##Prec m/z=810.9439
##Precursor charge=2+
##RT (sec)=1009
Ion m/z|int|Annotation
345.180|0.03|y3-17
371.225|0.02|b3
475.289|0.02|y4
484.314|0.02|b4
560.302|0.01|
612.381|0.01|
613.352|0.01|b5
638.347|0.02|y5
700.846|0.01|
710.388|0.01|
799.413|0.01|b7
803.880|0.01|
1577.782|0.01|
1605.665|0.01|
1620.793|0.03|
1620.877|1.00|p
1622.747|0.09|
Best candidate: KEIIEGEIAYLQSK
Estimated confidence: 90%
Modified residues: none
Chemical formula: C73H121N17O24
Mass error: -2.3 ppm
Explained intensity: 85%
Bonds covered: 6 of 13
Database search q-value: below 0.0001
Protein: Peptidase M60 domain-containing protein (Amuc_0627, B2UPI7)
Taxon: Akkermansia muciniphila

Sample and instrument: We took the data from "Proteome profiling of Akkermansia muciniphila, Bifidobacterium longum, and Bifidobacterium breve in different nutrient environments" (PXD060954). Source species: Akkermansia muciniphila ATCC BAA-835. The study asks how glycans shape growth and protein expression of Akkermansia muciniphila, Bifidobacterium breve and Bifidobacterium longum in monoculture and pairwise co-culture. Cultures were grown anaerobically for 24 h in BHI base medium alone or with glucose + N-acetylglucosamine, mucin or arabinoxylan, with three biological replicates each, and analysed by label-free proteomics. Sample details: strain: ATCC BAA-835; treatment: monoculture; medium: BHI base medium; material: cell pellet; time: 24 h. The sample was digested using trypsin. Tandem mass spectra were obtained on timsTOF Pro.